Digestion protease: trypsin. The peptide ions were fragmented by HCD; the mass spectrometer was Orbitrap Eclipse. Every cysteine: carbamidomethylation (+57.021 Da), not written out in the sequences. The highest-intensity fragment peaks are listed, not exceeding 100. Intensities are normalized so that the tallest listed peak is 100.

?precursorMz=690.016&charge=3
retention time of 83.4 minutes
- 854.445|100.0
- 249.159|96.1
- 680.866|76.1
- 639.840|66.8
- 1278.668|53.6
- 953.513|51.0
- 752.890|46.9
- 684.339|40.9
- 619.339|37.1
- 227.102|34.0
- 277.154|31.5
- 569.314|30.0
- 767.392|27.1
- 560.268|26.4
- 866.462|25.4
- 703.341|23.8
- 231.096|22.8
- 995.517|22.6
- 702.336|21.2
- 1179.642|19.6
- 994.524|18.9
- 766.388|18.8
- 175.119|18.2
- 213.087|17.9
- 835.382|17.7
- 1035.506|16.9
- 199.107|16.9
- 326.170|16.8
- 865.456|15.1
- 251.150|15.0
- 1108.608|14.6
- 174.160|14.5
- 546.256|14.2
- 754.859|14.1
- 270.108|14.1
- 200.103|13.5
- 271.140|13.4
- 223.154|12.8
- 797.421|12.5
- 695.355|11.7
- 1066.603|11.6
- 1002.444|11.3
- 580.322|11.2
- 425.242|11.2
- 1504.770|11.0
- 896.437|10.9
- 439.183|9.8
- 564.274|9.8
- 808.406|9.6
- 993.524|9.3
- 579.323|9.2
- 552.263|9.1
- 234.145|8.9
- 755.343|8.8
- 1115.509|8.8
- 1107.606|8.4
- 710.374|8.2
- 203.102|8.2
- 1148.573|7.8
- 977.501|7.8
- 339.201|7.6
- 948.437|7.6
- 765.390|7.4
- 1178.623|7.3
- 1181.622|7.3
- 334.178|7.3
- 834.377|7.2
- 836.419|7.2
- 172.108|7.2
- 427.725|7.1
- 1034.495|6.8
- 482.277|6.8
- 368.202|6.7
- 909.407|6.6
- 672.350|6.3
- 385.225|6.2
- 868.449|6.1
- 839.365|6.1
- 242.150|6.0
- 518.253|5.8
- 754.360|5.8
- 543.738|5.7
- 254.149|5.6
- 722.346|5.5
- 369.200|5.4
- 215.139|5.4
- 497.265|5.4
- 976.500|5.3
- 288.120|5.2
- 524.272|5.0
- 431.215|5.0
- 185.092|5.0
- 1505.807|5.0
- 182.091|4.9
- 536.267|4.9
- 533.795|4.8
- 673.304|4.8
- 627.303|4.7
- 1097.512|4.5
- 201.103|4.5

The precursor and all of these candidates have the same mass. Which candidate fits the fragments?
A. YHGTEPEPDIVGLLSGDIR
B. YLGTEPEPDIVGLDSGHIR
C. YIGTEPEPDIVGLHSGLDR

It is B, YLGTEPEPDIVGLDSGHIR. Totals of matched b and y ions: 2 for A, 21 for B and 19 for C.

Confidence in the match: 99%
Fragment ions:
175.119: y1 +R
482.277: y4 +GHI
569.314: y5 +S
684.339: y6 +D
797.421: y7 +L
854.445: y8 +G
427.725: y8^2
953.513: y9 +V
1066.603: y10 +I
533.795: y10^2
1181.622: y11 +D
1278.668: y12 +P
639.840: y12^2
1504.770: y14 +PE
752.890: y14^2
896.437: y17^2 +GTE
277.154: b2 +YL
334.178: b3 +G
564.274: b5 +TE
1002.444: b9
1115.509: b10 +I
695.355: y13-H2O^2
808.406: y15-H2O^2
546.256: b5-H2O
1097.512: b10-H2O
249.159: a2
536.267: a5
185.092: internal PD-CO
199.107: internal EP-CO
203.102: internal TE-CO
213.087: internal PD
223.154: internal HI-CO
227.102: internal EP
231.096: internal TE
251.150: internal HI
270.108: internal GTE-H2O
288.120: internal GTE
326.170: internal PDI
439.183: internal PEPD
552.263: internal PEPDI